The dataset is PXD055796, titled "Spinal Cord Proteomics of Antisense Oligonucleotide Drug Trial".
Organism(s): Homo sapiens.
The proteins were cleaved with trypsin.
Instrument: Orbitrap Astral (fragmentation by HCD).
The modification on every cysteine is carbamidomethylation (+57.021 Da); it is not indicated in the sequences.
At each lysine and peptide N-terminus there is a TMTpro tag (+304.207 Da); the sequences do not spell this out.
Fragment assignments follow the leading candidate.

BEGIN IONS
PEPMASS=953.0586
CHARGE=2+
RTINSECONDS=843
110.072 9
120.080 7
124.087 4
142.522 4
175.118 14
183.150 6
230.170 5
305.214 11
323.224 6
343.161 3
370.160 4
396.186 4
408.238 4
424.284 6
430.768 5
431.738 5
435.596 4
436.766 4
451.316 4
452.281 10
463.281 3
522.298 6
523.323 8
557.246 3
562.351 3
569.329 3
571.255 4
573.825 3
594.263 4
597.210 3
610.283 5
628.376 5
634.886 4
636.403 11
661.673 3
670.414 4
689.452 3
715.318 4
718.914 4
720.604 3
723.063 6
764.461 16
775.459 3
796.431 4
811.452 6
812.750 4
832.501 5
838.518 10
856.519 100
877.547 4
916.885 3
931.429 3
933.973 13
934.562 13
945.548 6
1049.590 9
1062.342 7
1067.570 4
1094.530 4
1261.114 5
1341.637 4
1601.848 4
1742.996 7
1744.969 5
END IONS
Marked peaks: y1 175.12, y8 856.52, b1 452.28, b2 523.32, b3 636.40, b4 764.46, b5 877.55, b6 934.56, b7 1049.59, y8-H2O 838.52, y14-NH3 2+ 718.91, a1 424.28, int(PSTG) 343.16, int(PSTGLL) 569.33, imm(F) 120.08, intact tag 305.21
Shortlist:
1) FALQLGDPSTGLLIR (99%)
Modified residues: only the fixed ones
Molecular formula: C81[13C]7H146N20[15N]2O24
Mass error: -1.5 ppm
Matched intensity: 51%
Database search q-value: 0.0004
Protein: tRNA 2'-phosphotransferase 1 (TRPT1, Q86TN4)
Precursor neutral mass: 1904.103 Da